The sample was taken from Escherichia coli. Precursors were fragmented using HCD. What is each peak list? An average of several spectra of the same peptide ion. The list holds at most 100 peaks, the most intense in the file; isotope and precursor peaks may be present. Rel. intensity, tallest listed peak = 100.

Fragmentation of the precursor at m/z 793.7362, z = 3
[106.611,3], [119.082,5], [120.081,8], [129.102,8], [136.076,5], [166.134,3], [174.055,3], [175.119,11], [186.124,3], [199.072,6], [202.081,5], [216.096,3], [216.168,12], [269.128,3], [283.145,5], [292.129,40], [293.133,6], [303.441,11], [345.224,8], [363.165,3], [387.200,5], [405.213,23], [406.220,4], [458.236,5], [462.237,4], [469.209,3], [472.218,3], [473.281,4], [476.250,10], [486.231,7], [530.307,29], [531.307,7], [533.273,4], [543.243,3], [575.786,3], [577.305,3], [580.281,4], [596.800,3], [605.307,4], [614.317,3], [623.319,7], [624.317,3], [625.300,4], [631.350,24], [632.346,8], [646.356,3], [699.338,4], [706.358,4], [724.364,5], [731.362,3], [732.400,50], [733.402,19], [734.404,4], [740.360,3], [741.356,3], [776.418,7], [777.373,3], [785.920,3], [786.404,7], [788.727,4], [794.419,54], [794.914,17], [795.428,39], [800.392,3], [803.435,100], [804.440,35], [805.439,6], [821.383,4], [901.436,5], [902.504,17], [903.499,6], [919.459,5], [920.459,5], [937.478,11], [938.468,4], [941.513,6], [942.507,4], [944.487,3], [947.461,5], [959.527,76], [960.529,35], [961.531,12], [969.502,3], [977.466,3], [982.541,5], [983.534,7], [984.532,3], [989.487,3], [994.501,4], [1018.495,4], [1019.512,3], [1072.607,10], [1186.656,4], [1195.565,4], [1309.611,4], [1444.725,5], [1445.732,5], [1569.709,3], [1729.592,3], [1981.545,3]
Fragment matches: 175.119 (y1 +R) | 345.224 (y3 +GI) | 473.281 (y4 +Q) | 530.307 (y5 +G) | 631.350 (y6 +T) | 732.400 (y7 +T) | 803.435 (y8 +A) | 902.504 (y9 +V) | 959.527 (y10 +G) | 1072.607 (y11 +L) | 1186.656 (y12 +N) | 786.404 (y8-NH3) | 941.513 (y10-H2O) | 202.081 (SN internal) | 120.081 (imm F) | 531.307 (y5 M+1) | 632.346 (y6 M+1) | 733.402 (y7 M+1) | 734.404 (y7 M+2) | 804.440 (y8 M+1) | 805.439 (y8 M+2) | 903.499 (y9 M+1) | 942.507 (y10-H2O M+1) | 960.529 (y10 M+1) | 961.531 (y10 M+2)
Proposed peptide: TWLAFTN[Deamidated]VGN[Deamidated]SNLGVATTGQGIR
ID confidence: leaning
Competing matches: TWLAFTN[Deamidated]VGNSN[Deamidated]LGVATTGQGIR [doubtful]; TWLAFTNVGN[Deamidated]SN[Deamidated]LGVATTGQGIR [doubtful]
These differ only in where the modification sits.